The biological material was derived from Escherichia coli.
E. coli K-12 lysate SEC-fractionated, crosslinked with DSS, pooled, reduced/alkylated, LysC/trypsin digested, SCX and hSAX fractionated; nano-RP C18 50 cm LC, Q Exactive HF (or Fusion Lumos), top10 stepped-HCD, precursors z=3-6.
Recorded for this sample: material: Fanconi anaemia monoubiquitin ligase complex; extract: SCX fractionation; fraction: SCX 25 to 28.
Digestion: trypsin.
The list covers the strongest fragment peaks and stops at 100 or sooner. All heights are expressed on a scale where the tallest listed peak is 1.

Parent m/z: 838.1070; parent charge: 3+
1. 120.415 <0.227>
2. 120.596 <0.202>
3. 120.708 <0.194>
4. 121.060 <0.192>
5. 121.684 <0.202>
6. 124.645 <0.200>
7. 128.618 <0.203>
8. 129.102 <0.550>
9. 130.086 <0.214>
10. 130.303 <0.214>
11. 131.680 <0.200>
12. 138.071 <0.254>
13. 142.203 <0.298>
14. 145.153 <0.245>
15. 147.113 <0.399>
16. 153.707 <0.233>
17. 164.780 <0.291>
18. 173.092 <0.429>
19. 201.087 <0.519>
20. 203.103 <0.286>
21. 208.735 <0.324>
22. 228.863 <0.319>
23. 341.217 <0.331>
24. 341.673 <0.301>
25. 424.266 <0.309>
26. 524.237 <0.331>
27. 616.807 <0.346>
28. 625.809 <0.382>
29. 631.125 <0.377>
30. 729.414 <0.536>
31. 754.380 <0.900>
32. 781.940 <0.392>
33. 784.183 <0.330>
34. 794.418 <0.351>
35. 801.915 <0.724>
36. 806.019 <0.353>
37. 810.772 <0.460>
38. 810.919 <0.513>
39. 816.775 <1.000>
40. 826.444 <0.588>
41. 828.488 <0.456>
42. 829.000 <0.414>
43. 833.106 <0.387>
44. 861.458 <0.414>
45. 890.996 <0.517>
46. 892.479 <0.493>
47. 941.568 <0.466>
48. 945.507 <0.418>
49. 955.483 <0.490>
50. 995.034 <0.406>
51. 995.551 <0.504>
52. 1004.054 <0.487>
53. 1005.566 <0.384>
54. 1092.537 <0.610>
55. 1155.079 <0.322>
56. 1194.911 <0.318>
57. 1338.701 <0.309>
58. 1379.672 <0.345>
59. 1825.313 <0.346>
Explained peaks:
mz,ion
147.11,y(1) +K
524.24,y(4) +M(ox)TE
892.48,y(8)
1005.57,y(9) +L
201.09,b(2) +EA
826.44,b(7)
955.48,b(8) +E
1092.54,b(9) +H
625.81,b(11) 2+ +GT
754.38,b(13) 2+ +EK
810.92,b(14) 2+ +L
945.51,b(17) 2+ +VGL
995.03,b(18) 2+ +V
129.10,y(1)-H2O
130.09,y(1)-NH3
729.41,y(7)-CH4SO
941.57,y(9)-CH4SO
616.81,b(11)-H2O 2+
801.92,b(14)-H2O 2+
173.09,a(2)
816.78,p-CH4SO 3+
Rank 1: EALEVQREHGTEKLVGLVM(ox)TEK [98%]
Mods: oxidation on M19
Theoretical neutral mass: 2511.3003 Da
Precursor mass error: -0.4 ppm
Explained intensity: 47%
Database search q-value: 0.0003
From protein: Aminomethyltransferase (gcvT, Q8XD32)
Organism: Escherichia coli
Neutral mass: 2511.299 Da